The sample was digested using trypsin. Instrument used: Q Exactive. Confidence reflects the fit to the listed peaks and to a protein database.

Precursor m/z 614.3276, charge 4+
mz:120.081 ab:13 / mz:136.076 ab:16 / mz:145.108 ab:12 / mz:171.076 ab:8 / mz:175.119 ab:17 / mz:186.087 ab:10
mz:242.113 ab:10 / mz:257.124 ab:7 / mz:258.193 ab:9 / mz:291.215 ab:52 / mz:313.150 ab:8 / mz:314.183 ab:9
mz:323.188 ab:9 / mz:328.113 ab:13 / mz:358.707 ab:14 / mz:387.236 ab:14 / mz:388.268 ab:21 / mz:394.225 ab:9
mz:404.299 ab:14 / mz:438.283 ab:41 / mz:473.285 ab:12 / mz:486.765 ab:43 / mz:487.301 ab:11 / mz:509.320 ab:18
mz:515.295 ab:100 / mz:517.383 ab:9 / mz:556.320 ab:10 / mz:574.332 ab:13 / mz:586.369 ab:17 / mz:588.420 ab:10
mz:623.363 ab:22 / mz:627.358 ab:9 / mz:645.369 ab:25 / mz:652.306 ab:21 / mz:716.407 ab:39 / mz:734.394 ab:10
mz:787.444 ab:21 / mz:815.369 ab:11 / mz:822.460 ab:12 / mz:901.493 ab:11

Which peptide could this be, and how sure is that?
  [iTRAQ4plex]-TVQTAAANAASTAATSAAQNAFK[iTRAQ4plex], firm, 99%

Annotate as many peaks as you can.
291.215 [y1 +K[iTRAQ4plex]], 438.283 [y2 +F], 509.320 [y3 +A], 623.363 [y4 +N], 822.460 [y6 +AQ], 473.285 [b3 +[iTRAQ4plex]-TVQ], 574.332 [b4 +T], 645.369 [b5 +A], 716.407 [b6 +A], 787.444 [b7 +A], 901.493 [b8 +N], 734.394 [y5-NH3], 556.320 [b4-H2O], 627.358 [b5-H2O], 186.087 [internal AN], 257.124 [internal AAN], 120.081 [imm. F], 145.108 [whole tag]

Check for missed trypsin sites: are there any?
None present.